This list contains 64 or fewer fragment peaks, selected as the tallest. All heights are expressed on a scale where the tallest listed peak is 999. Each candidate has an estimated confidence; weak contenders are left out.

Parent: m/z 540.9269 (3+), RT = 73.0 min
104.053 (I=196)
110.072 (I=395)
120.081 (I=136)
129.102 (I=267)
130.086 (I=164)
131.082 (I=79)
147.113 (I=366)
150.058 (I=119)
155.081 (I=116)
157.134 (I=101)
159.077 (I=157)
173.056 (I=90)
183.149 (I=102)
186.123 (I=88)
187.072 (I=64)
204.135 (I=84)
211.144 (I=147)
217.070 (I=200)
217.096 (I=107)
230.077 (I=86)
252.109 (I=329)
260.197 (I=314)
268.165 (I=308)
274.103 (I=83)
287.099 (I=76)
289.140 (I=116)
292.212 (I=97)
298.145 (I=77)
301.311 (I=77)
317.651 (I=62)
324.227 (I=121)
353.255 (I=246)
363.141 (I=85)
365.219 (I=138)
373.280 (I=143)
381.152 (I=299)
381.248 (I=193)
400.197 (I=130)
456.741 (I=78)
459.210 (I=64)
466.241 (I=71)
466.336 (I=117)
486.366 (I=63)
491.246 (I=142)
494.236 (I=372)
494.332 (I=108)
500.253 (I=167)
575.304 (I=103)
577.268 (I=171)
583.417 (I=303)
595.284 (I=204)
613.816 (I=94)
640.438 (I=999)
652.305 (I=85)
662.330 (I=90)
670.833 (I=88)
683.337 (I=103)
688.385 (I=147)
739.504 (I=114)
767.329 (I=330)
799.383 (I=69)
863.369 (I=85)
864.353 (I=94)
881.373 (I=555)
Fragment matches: immonium H at 110.072, immonium M at 104.053, b8++ at 500.253, b8-H2O++ at 491.246, b6++ at 400.197, y1 at 150.058, b10++ at 613.816, b5 at 662.330, b11++ at 670.833, b7++ at 456.741, b6 at 799.383
Top candidate: NRLDYHISVQNMM
Match probability: 0.75
Next best: n/a

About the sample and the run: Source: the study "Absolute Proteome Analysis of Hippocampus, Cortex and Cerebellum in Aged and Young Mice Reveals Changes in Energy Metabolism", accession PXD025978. The origin of the sample is Mus musculus. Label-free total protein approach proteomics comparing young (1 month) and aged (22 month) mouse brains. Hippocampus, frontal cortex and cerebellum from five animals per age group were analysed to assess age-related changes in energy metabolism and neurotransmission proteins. Conditions of this sample: strain: C57BL/10J; extract: SDS lysate, MED FASP LysC and trypsin digest. The enzyme used for digestion was trypsin. Which instrument and fragmentation? Q Exactive HF and HCD.